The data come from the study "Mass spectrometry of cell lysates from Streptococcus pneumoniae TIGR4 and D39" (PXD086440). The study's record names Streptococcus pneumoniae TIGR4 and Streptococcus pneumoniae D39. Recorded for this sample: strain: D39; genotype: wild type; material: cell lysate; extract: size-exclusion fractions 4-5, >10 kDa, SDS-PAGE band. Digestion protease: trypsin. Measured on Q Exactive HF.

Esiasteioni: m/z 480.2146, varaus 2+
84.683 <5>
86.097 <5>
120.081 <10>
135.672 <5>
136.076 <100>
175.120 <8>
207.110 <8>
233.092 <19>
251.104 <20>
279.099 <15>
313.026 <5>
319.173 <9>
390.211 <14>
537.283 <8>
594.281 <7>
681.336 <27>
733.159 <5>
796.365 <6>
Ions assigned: y1 +R at 175.120; y3 +GS at 319.173; y4 +A at 390.211; y5 +F at 537.283; y7 +SG at 681.336; y8 +D at 796.365; b2 +YD at 279.099; a2 at 251.104; imm. F at 120.081; imm. Y at 136.076
Match: YDSGFAGSR
Probability correct: 0.99
PTMs: none | Elemental formula: C41H58N12O15 | Backbone bonds with an ion: 6 of 8 | Taxon: Streptococcus pneumoniae